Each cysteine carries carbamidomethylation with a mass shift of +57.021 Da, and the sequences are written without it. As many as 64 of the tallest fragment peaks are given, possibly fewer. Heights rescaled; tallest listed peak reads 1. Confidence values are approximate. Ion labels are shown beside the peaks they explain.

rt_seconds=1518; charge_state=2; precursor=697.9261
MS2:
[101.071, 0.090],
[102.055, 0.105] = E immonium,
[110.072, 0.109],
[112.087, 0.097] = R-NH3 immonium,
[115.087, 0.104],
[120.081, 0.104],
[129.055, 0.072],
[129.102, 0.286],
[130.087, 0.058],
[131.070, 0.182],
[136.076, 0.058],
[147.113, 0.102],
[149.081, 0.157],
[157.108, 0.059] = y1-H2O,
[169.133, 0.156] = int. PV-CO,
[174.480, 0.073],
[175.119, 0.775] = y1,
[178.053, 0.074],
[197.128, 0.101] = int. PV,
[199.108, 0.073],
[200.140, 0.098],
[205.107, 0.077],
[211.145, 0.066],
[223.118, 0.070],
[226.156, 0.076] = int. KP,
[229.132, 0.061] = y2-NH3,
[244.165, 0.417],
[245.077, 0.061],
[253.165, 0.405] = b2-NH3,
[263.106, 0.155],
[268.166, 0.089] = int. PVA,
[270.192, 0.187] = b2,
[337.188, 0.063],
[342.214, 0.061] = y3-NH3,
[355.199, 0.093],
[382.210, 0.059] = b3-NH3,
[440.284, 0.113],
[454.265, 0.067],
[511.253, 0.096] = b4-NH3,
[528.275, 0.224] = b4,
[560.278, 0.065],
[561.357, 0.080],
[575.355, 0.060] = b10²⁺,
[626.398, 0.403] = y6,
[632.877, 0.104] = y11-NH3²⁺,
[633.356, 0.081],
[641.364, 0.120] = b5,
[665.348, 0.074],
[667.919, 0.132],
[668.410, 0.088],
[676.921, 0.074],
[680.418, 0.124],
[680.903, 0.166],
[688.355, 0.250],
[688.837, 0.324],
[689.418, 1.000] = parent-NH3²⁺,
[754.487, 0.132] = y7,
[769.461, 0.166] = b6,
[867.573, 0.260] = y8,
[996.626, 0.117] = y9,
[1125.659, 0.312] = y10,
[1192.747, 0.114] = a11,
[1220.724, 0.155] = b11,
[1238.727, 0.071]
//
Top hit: LREELKPVALAR
ID confidence: confident
Other candidates: none
Elemental formula: C62H111N19O17 | Error: -2.1 ppm | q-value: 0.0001 | Source protein: Lipoamide acyltransferase component of branched-chain alpha-keto acid dehydrogenase complex, mitochondrial (Dbt, P53395) | Protein positions: 290-301 | Order not fixed by the main ion series: L1-R2, P7-L10

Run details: The sample was sourced from Mus musculus. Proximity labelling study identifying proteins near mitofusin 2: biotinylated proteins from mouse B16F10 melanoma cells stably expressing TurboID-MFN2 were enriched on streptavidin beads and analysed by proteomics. The proteins had been digested by trypsin. Run on Q Exactive, fragmented with HCD.